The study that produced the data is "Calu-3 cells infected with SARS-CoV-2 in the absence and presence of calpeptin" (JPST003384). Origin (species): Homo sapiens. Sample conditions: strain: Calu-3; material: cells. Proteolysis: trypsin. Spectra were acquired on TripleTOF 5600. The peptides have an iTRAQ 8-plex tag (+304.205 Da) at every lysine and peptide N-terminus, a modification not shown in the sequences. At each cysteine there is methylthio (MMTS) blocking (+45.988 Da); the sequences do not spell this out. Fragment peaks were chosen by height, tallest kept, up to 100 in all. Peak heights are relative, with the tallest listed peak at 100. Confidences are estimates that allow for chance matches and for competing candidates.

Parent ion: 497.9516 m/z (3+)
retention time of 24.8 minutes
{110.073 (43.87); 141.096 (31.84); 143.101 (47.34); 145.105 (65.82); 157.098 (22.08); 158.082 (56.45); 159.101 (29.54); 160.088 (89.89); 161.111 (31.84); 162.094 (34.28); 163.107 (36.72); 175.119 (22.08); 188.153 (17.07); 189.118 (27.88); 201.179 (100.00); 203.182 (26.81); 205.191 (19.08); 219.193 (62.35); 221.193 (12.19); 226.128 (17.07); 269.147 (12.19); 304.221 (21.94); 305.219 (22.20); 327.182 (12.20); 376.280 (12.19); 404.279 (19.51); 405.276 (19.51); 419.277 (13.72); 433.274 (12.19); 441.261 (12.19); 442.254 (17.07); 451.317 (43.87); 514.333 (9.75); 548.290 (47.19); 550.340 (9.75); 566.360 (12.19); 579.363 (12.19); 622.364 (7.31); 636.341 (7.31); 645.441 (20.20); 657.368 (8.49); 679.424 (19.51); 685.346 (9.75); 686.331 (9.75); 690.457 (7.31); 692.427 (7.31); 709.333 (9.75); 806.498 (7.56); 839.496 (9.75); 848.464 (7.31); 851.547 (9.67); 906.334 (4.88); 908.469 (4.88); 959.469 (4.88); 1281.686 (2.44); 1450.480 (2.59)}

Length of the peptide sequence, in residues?
Residues: 7.

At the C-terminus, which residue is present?
K, lysine.

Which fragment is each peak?
y1 +K 451.317, y3 +LD 679.424, b1 +Q 433.274, b2 +D 548.290, b3 +H 685.346, b5-H2O 908.469, a1 405.276, a3 657.368, imm. H 110.073

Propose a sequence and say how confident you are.
QDHQLDK
Conf.: 90%

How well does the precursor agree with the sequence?
The m/z should be 497.9507 in theory, so the error is +1.8 ppm.